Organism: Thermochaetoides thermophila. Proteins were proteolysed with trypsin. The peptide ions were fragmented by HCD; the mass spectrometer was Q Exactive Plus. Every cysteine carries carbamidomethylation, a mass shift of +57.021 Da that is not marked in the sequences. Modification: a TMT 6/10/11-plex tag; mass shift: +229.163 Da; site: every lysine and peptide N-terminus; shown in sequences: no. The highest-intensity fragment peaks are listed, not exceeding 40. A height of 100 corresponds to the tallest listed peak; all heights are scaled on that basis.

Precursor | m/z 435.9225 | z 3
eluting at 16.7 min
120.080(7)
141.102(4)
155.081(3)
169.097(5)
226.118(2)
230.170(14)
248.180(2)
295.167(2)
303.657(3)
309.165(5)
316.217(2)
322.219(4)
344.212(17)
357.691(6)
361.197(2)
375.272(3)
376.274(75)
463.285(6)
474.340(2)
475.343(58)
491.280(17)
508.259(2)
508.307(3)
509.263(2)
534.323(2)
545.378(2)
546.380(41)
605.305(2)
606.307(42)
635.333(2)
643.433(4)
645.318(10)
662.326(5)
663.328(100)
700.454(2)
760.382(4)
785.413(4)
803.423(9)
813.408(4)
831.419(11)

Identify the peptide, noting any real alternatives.
NFDGPAVK, probability 99%

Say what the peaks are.
120.080 imm. F; 141.102 internal PA-CO; 155.081 internal GP; 169.097 internal PA; 226.118 internal GPA; 230.170 intact tag; 316.217 a_1; 322.219 y_4 2+; 344.212 b_1; 376.274 y_1; 463.285 a_2; 475.343 y_2; 491.280 b_2; 546.380 y_3; 606.307 b_3; 635.333 a_4; 643.433 y_4; 645.318 b_4-H2O; 663.328 b_4; 700.454 y_5; 760.382 b_5; 803.423 a_6; 813.408 b_6-H2O; 831.419 b_6

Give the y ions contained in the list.
y1, y2, y3, y4 and y5.

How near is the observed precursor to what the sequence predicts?
Against the calculated m/z of 435.9238, the error is -2.9 ppm.

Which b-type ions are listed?
b1, b2, b3, b4, b5 and b6.

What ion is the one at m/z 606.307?
m/z 606.307 is identified as b_3, representing the first 3 residues (NFD), charge 1+.